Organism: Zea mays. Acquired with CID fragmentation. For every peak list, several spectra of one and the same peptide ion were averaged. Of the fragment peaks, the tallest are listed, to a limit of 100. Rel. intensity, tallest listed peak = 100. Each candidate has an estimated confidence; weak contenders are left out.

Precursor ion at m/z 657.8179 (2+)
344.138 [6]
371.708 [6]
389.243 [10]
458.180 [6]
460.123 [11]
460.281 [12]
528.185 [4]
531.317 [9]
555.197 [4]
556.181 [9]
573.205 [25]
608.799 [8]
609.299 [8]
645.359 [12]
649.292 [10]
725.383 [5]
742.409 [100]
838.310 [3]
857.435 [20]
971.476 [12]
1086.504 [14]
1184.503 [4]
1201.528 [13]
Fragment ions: 344.138 -> b3, 371.708 -> y7++, 389.243 -> y3, 458.180 -> b4, 460.123 -> DDND internal, 460.281 -> y4, 531.317 -> y5, 555.197 -> b5-H2O, 556.181 -> b5-NH3, 573.205 -> b5, 645.359 -> y6, 649.292 -> precursor-NH3++, 725.383 -> y7-NH3, 742.409 -> y7, 838.310 -> b8-NH3, 857.435 -> y8, 971.476 -> y9, 1086.504 -> y10, 1184.503 -> y11-NH3, 1201.528 -> y11
Best match: IDDNDPNAALTR
Assignment confidence: confident, 99%
PTMs: none; Theoretical neutral mass: 1313.6212 Da; Share of listed intensity explained: 94%; Cleavages seen: 9 of 11